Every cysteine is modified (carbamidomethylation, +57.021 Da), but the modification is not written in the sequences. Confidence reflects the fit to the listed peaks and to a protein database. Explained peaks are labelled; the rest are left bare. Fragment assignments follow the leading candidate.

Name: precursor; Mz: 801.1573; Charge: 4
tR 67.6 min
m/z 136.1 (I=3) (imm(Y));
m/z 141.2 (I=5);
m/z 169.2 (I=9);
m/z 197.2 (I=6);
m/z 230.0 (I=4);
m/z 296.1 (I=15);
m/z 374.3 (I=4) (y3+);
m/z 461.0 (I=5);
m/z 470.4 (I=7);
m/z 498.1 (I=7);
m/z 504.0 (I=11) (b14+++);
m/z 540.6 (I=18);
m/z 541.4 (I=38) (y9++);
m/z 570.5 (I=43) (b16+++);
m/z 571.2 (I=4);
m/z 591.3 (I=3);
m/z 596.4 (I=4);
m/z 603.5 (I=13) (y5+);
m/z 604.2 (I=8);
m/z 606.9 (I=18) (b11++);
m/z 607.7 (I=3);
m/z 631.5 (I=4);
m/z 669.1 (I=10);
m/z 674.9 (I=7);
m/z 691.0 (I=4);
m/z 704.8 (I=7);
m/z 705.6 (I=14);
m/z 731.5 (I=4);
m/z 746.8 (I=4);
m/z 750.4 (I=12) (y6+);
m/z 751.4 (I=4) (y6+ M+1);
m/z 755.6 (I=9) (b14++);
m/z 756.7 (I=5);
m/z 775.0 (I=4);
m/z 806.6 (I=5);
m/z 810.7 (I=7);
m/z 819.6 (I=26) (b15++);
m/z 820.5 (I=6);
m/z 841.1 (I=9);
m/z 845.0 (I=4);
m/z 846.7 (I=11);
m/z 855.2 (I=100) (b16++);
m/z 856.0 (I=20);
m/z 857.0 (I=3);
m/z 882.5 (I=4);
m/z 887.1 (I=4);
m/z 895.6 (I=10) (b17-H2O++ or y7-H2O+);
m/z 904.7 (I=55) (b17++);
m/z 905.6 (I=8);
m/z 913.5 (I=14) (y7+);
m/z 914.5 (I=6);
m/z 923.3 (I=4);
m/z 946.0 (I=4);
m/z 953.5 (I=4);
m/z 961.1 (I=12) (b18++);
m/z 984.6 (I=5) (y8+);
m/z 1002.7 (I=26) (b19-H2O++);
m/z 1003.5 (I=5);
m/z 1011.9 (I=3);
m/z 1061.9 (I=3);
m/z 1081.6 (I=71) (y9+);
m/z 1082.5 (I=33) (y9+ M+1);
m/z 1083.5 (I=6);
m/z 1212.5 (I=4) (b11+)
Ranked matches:
#1 MKETAESHLGQPVTQAVITVPAYFNDAQR [confident, 99%]
Formula: C140H221N39O45S
Mass error: +2.4 ppm
Backbone bonds with an ion: 12 of 28
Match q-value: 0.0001
Species: Methylorubrum extorquens
Stretches of unproven order: M1-Q11, P12-T14, T19-V20, N25-D26, A27-R29

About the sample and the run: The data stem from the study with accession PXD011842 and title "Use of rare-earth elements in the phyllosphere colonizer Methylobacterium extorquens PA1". Sample organism: Methylorubrum extorquens PA1. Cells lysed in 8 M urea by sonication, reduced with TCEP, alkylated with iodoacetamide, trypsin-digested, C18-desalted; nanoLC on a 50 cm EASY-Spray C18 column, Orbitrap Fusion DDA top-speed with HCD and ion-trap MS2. Sample conditions: strain: PA1; material: bacterial cells; setting: in planta (Arabidopsis thaliana phyllosphere). Digested with trypsin. Spectra were acquired by HCD fragmentation; the instrument was Orbitrap Fusion. Fragment masses are of low resolution, good to about 0.5 m/z.